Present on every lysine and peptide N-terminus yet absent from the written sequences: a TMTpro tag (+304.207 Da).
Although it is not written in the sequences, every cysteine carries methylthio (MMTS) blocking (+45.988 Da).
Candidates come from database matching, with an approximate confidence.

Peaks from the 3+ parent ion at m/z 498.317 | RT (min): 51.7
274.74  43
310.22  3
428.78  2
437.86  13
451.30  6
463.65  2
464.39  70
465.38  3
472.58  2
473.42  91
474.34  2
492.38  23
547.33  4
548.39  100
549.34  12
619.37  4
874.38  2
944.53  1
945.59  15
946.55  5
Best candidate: ILQNTAPK, probability 0.90
PTMs: only the fixed ones
Elemental formula: C55[13C]14H119N13[15N]4O18
Cleavages seen: 3 of 7
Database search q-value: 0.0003
Species: Homo sapiens
Precursor neutral mass: 1491.929 Da
Stretches of unproven order: I1-T5
Peak identities:
548.39  y2+
473.42  b6++
464.39  b6-H2O++
274.74  y2++
492.38  parent-H2O+++
945.59  b6+
437.86  b5++
549.34  y2+ iso1
451.30  y1+
946.55  b6+ iso1
619.37  y3+
310.22  y3++
428.78  b5-H2O++

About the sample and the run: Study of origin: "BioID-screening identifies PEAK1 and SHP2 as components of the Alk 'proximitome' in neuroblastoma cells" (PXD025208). The sample material stems from Homo sapiens. Streptavidin pull-down of biotinylated proteins, on-bead LysC/trypsin digestion, TMTpro 16-plex labelling, high-pH reversed-phase fractionation into 5 fractions; nanoLC C18 on Orbitrap Fusion Lumos, SPS-MS3 reporter quantitation. Sample conditions: strain: neuroblastoma cell line expressing inducible ALK-BirA*; material: cells; extract: streptavidin pull-down of biotinylated proteins. Enzyme used for proteolysis: trypsin. Fragment spectra were generated by CID and measured on Orbitrap Fusion Lumos. Fragment m/z values are accurate only to about 0.5.